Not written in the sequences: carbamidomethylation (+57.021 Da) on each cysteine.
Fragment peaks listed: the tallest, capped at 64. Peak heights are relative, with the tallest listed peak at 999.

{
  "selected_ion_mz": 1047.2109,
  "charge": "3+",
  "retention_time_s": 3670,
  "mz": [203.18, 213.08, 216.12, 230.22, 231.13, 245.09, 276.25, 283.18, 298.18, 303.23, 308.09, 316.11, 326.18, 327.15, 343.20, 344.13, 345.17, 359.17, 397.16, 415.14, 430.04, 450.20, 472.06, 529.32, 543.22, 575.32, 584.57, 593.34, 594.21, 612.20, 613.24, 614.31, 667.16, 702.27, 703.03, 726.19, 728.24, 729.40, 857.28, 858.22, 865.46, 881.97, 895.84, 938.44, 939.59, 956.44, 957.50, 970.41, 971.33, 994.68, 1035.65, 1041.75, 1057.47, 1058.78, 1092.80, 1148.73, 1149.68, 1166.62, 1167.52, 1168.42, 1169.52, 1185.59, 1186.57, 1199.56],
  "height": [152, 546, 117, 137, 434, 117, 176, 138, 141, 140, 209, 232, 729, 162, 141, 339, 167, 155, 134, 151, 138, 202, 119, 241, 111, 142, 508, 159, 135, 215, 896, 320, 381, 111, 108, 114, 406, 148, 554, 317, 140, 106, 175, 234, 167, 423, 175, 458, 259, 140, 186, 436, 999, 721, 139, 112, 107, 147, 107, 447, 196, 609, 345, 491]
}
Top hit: ETIANTLGRPLVLNDEAFQSIEDYFKR [99%]
Monoisotopic mass: 3138.5986 Da
Intensity explained: 63%
Bond coverage: 15 of 26
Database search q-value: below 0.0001
From protein: Putative competence-damage inducible protein (cinA, P46323)
Organism: Bacillus subtilis
Observed mass: 3138.611 Da
Annotation: 1057.47 (y8) | 613.24 (y4) | 326.18 (b3-H2O) | 1185.59 (y9) | 857.28 (y6) | 213.08 (b2-H2O) | 1199.56 (y20^2) | 970.41 (y7) | 231.13 (b2) | 956.44 (b9) | 728.24 (y5) | 1186.57 (y9 isotope) | 344.13 (b3) | 614.31 (y4 isotope) | 858.22 (y6 isotope) | 971.33 (y7 isotope) | 529.32 (b5 or y8^2) | 938.44 (b9-H2O or y15^2) | 316.11 (a3) | 612.20 (b6-H2O) | 450.20 (y3) | 957.50 (b9 isotope) | 593.34 (y9^2) | 203.18 (a2) | 415.14 (b4) | 729.40 (y5 isotope) | 1166.62 (b11) | 303.23 (y2) | 1092.80 (y18^2) | 397.16 (b4-H2O) | 702.27 (y11^2) | 1167.52 (b11 isotope)

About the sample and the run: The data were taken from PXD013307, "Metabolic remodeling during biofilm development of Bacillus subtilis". The sample was obtained from Bacillus subtilis subsp. subtilis NCIB 3610 = ATCC 6051 = DSM 10. The sample: strain: NCIB 3610; material: pellicle biofilm cells; time: 28 h. Peptides were generated by digestion with trypsin. Fragmentation was done with HCD. MS2 resolution: low (0.5 m/z tolerance).